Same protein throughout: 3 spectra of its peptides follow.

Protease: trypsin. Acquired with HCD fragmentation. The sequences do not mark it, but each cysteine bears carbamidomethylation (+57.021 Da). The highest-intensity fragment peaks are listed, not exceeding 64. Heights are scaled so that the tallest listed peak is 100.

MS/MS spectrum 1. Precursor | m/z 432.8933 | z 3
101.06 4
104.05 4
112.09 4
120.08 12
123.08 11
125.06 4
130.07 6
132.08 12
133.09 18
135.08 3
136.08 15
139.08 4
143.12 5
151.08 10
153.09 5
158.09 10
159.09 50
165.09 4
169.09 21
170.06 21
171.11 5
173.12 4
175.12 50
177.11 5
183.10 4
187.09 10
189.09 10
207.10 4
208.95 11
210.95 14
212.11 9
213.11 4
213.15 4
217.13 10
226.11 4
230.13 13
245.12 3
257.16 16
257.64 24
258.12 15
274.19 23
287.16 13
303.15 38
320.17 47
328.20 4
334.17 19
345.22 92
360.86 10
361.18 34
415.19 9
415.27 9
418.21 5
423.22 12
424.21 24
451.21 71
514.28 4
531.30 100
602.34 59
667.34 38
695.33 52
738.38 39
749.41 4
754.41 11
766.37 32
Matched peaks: 175.12 is y1+ | 274.19 is y2+ | 345.22 is y3+ | 173.12 is y3++ | 531.30 is y4+ | 602.34 is y5+ | 749.41 is y6+ | 320.17 is b2+ | 451.21 is b3+ | 226.11 is b3++ | 695.33 is b5+ | 766.37 is b6+ | 158.09 is y1-NH3+ | 257.16 is y2-NH3+ | 328.20 is y3-NH3+ | 514.28 is y4-NH3+ | 257.64 is y4-NH3++ | 303.15 is b2-NH3+ | 423.22 is a3+ | 667.34 is a5+ | 738.38 is a6+ | 143.12 is int(AV-CO) | 171.11 is int(AV) | 230.13 is int(AW-CO) | 258.12 is int(AW) | 104.05 is M immonium | 112.09 is R-NH3 immonium | 120.08 is F immonium | 136.08 is Y immonium | 159.09 is W immonium
Rank 1: YRMPFAWAVR
Match probability: 0.99
Lower-ranked matches: none close

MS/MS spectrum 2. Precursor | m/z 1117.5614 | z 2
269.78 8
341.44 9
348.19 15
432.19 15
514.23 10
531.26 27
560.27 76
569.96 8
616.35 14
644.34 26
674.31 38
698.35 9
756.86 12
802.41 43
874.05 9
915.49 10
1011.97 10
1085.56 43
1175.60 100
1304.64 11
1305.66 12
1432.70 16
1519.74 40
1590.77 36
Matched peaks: 348.19 is y3+ | 560.27 is y5+ | 674.31 is y6+ | 915.49 is y8+ | 1175.60 is y10+ | 1304.64 is y11+ | 1519.74 is y14+ | 1590.77 is y15+ | 531.26 is b5+ | 644.34 is b6+ | 802.41 is b8+ | 1432.70 is b14+ | 514.23 is b5-NH3+ | 698.35 is b7-NH3+ | 616.35 is a6+ | 1085.56 is prec-CH4SO++ | 432.19 is int(LM[Oxidation]GN)
Rank 1: VLM[Oxidation]GNIASGAEPYIKNPDSNK
Match probability: 0.99
Lower-ranked matches: none close

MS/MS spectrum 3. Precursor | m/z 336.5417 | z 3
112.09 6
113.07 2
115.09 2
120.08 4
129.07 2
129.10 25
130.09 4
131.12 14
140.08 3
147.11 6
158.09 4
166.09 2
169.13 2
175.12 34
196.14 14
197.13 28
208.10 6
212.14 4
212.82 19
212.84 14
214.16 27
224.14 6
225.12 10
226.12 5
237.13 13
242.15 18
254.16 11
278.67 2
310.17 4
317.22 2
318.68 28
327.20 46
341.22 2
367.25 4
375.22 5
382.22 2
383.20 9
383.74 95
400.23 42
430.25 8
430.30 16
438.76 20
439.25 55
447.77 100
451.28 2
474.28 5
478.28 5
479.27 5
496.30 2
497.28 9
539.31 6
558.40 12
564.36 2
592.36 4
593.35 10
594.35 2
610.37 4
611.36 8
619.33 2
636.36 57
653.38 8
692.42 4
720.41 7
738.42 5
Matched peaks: 175.12 is y1+ | 400.23 is y3+ | 278.67 is y4++ | 653.38 is y5+ | 327.20 is y5++ | 383.74 is y6++ | 447.77 is y7++ | 242.15 is b2+ | 158.09 is y1-NH3+ | 382.22 is y3-H2O+ | 383.20 is y3-NH3+ | 539.31 is y4-NH3+ | 636.36 is y5-NH3+ | 318.68 is y5-NH3++ | 375.22 is y6-NH3++ | 439.25 is y7-NH3++ | 224.14 is b2-H2O+ | 225.12 is b2-NH3+ | 214.16 is a2+ | 226.12 is int(PQ) | 254.16 is int(PR) | 367.25 is int(LPR) | 479.27 is int(PRPQ) | 112.09 is R-NH3 immonium
Rank 1: IQLPRPQR
Match probability: 0.99
Lower-ranked matches: none close

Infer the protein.
Dedicator of cytokinesis protein 10 (DOCK10, Q96BY6, Homo sapiens).